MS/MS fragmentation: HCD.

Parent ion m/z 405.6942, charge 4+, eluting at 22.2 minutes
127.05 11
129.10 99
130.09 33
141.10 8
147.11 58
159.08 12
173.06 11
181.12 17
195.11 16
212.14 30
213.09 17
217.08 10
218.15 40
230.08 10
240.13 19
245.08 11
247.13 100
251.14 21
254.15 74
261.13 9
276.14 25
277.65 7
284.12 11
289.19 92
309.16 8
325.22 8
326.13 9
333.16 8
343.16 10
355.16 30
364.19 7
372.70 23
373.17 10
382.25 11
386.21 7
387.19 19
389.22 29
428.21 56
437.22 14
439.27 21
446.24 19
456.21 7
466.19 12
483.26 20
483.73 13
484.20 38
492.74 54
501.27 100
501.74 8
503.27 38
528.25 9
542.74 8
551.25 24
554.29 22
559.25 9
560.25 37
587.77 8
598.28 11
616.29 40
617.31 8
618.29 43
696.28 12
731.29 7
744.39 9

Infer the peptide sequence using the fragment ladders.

The neutral mass is 1618.748 Da for the 4+ precursor at m/z 405.6942.

The y ladder begins at 19.018 (water plus a proton) and is read from the C-terminus:
y1 147.11: +128.09 = K
y2 218.15: +71.04 = A
y3 289.19: +71.04 = A
y5 501.27: +212.08 = tentatively D + P, order unknown
y6 616.29: +115.02 = D
y7 744.39: +128.10 = K
What remains between the final y ion and the whole peptide (MH+)? 875.36 = an unassigned stretch

b series, N-terminal end first, starting from the mass of a proton (1.007):
b2 276.14: +275.13 = tentatively F + Q, or K + M(+15.99), order unknown
b3 389.22: +113.08 = L/I
b4 446.24: +57.02 = G
b5 503.27: +57.03 = G
b6 618.29: +115.02 = D

The complement of y 744.39 lies 258.08 from b 618.29: perhaps E + E

Together the steps give (275.13 Da)LGGD(258.08 Da)KD(212.08 Da)AAK, with each open stretch written as its mass. Leu and Ile weigh the same, so both are written L.

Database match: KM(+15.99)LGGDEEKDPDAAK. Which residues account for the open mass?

KM(+15.99) accounts for the 275.13 gap (calc. 275.130).
EE accounts for the 258.08 gap (calc. 258.085).
PD accounts for the 212.08 gap (calc. 212.080).
Whole peptide: calculated 1618.751 Da, measured 1618.748.

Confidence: near certain
Fragment assignments: 147.11 y1+; 218.15 y2+; 289.19 y3+; 501.27 y5+; 251.14 y5++; 616.29 y6+; 744.39 y7+; 372.70 y7++; 437.22 y8++; 501.74 y9++; 559.25 y10++; 373.17 y10+++; 587.77 y11++; 276.14 b2+; 389.22 b3+; 195.11 b3++; 446.24 b4+; 503.27 b5+; 618.29 b6+; 560.25 b10++; 129.10 y1-H2O+; 130.09 y1-NH3+; 386.21 y4-H2O+; 387.19 y4-NH3+; 483.26 y5-H2O+; 598.28 y6-H2O+; 364.19 y7-NH3++; 428.21 y8-H2O++; 492.74 y9-H2O++; 212.14 b2-CH4SO+; 325.22 b3-CH4SO+; 382.25 b4-CH4SO+; 439.27 b5-CH4SO+; 554.29 b6-CH4SO+; 551.25 b10-H2O++; 173.06 int(GD); 213.09 int(DP); 217.08 int(DE-CO); 230.08 int(GGD); 245.08 int(DE); 261.13 int(M(+15.99)L); 284.12 int(PDA); 343.16 int(LGGD); 355.16 int(PDAA); 456.21 int(KDPD)